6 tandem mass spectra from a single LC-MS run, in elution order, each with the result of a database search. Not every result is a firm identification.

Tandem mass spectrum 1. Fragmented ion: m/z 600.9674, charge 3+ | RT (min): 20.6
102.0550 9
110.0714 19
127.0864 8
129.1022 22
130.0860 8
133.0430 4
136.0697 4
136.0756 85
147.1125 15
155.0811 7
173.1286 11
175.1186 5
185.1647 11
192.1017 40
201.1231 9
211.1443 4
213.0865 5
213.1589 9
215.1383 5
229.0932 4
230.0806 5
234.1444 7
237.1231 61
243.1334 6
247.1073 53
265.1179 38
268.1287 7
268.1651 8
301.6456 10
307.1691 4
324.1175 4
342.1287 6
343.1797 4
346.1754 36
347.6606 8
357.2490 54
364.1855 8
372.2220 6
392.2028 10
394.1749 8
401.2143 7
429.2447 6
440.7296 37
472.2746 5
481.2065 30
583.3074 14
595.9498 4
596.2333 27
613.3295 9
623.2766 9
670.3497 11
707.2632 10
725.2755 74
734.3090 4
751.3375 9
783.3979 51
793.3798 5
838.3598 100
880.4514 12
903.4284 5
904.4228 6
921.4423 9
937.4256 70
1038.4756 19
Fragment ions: 147.11 y1 | 372.22 y4 | 429.24 y5 | 613.33 y7 | 307.17 y7 2+ | 670.35 y8 | 783.40 y9 | 392.20 y9 2+ | 880.45 y10 | 440.73 y10 2+ | 268.17 b3 | 793.38 b9 | 921.44 b11 | 129.10 y1-H2O | 130.09 y1-NH3 | 903.43 b11-H2O | 904.42 b11-NH3
Suggested sequence: LGPP(ox)GPSGNAGPP(ox)GPSGPAGK, less likely

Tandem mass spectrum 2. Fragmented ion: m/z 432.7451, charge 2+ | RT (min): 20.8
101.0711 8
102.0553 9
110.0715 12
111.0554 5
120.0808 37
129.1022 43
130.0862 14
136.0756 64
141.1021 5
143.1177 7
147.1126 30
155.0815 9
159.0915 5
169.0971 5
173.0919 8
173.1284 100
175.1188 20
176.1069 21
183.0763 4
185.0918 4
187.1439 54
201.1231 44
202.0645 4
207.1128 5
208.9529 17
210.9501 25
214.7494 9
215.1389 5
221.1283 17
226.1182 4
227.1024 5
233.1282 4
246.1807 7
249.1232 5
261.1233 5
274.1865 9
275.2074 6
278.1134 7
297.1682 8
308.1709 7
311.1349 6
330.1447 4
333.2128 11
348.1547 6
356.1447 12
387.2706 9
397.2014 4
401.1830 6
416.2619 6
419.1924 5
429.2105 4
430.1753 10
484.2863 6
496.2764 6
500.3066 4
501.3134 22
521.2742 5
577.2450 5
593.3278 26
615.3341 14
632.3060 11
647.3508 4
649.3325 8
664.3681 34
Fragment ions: 147.11 y1 | 246.18 y2 | 333.21 y3 | 496.28 y4 | 593.33 y5 | 297.17 y5 2+ | 664.37 y6 | 201.12 b2 | 129.10 y1-H2O | 130.09 y1-NH3 | 173.13 a2 | 330.14 int. PYS-H2O | 348.15 int. PYS | 419.19 int. APYS | 136.08 imm Y
Suggested sequence: SLAPYSVK, almost certain

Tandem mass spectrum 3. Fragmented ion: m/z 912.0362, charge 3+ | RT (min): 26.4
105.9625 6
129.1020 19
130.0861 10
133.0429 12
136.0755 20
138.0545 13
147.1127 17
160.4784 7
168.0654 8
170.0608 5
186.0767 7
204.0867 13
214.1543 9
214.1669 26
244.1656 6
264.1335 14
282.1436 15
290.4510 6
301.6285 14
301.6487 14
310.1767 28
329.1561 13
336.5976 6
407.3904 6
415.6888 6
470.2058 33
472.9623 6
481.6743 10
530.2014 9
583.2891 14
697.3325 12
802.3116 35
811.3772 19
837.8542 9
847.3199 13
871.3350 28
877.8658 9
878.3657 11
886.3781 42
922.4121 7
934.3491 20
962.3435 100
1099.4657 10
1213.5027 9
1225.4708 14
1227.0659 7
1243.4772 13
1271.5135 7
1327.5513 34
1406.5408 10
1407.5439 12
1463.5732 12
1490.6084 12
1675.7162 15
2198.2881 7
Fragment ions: 147.11 y1 | 310.18 y2 | 470.21 y3 | 583.29 y4 | 697.33 y5 | 811.38 y6 | 1099.47 y8 | 1213.50 y9 | 1327.55 y11 | 1490.61 y12 | 837.85 y14 2+ | 886.38 y15 2+ | 329.16 b3 | 802.31 b7 | 962.34 b8 | 481.67 b8 2+ | 530.20 b9 2+ | 1243.48 b11 | 1406.54 b12 | 1463.57 b13 | 129.10 y1-H2O | 130.09 y1-NH3 | 922.41 y7-NH3 | 877.87 y15-NH3 2+ | 1225.47 b11-H2O | 934.35 a8 | 264.13 int. PPS-H2O | 282.14 int. PPS | 133.04 imm C(cam) | 136.08 imm Y | 878.37 y15-NH3 2+ isotope | 1407.54 b12 isotope
Suggested sequence: N(deam)GRPC(cam)SEC(cam)PPSYGGNC(cam)QNNLC(cam)YK picked at isotope +1, highly likely

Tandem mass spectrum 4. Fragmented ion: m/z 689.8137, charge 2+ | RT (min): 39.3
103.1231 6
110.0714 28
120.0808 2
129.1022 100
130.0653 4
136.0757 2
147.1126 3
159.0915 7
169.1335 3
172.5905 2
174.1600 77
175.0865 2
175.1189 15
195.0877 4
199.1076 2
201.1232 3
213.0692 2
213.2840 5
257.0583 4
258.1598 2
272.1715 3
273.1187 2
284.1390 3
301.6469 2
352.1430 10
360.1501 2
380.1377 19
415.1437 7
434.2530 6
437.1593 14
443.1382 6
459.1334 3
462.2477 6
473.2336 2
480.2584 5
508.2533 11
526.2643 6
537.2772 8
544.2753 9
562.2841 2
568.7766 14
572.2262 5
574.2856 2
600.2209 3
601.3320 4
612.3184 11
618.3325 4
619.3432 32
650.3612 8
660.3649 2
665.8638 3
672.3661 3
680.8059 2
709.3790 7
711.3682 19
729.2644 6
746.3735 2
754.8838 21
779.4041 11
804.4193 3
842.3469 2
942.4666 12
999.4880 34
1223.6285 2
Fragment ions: 175.12 y1 | 537.28 y4 | 650.36 y5 | 779.40 y6 | 942.47 y7 | 999.49 y8 | 568.78 y9 2+ | 380.14 b3 | 437.16 b4 | 600.22 b5 | 729.26 b6 | 842.35 b7 | 352.14 a3 | 572.23 a5 | 680.81 prec-H2O 2+ | 110.07 imm H | 120.08 imm F | 136.08 imm Y
Suggested sequence: C(pyrocam)VHGYEISQFR, more likely than not

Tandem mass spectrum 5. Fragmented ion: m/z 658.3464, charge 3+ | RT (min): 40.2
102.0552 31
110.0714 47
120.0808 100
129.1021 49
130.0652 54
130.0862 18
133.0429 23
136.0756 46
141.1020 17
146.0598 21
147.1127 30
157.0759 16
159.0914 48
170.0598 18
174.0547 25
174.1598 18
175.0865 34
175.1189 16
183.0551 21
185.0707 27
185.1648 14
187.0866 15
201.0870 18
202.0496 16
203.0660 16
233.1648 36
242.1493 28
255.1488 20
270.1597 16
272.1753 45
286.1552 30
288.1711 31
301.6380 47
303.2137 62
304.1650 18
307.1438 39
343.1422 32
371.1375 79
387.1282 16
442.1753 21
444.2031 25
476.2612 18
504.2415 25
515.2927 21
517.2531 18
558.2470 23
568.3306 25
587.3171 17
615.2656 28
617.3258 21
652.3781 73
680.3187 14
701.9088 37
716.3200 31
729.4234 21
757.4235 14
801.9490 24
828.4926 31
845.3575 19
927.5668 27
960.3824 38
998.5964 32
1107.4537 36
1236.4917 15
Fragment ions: 175.12 y1 | 303.21 y2 | 515.29 y4 | 729.42 y6 | 828.49 y7 | 927.57 y8 | 998.60 y9 | 568.33 y10 2+ | 652.38 y12 2+ | 701.91 y13 2+ | 801.95 y15 2+ | 371.14 b3 | 442.18 b4 | 757.42 y14-H2O 2+ | 133.04 a1 | 343.14 a3 | 476.26 int. PAHAV | 102.06 imm E | 110.07 imm H
Suggested sequence: C(cam)N(-nh3)LAEVPAHAVVTLPDKR, more likely than not

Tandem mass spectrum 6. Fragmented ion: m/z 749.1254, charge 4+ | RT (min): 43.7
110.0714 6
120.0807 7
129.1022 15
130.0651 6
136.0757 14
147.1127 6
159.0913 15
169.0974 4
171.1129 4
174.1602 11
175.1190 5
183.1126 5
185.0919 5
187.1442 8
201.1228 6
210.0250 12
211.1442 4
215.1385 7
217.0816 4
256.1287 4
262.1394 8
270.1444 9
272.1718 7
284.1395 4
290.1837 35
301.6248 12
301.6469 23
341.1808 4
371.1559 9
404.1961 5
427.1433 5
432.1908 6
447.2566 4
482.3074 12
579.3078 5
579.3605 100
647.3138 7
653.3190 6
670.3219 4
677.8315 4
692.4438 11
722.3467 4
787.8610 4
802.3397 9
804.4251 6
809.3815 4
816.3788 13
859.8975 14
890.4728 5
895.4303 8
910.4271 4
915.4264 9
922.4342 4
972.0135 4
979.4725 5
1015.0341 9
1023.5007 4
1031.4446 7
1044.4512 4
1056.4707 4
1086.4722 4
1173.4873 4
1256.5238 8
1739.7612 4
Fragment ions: 175.12 y1 | 272.17 y2 | 482.31 y4 | 579.36 y5 | 290.18 y5 2+ | 692.44 y6 | 215.14 b2 | 432.19 b4 | 802.34 b8 | 915.43 b9 | 1044.45 b20 2+ | 1086.47 b21-NH3 2+ | 187.14 a2 | 404.20 a4 | 256.13 int. P(ox)AA | 371.16 int. P(ox)AAD
Suggested sequence: ITGC(cam)P(ox)AADIPGKEETEGTDETLIPPIPR, less likely

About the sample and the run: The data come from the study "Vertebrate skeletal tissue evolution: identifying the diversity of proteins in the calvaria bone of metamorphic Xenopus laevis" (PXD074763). The sample was prepared from Xenopus laevis. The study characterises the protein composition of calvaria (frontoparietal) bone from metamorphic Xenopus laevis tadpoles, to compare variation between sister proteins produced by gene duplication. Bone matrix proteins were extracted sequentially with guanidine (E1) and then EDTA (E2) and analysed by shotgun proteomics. Stage NF60 calvaria cleaned with collagenase/trypsin and dried, chondroitinase-treated, then extracted sequentially with 4 M guanidine (E1) and 0.5 M EDTA (E2). SP3 cleanup and trypsin digestion, reversed-phase nanoLC on UltiMate 3000 with Q Exactive HF-X, HCD. Sample conditions: material: calvaria bone (frontoparietal); time: stage NF60 (metamorphic tadpole). Proteolysis: trypsin. MS instrument: Q Exactive HF-X | fragmentation: HCD.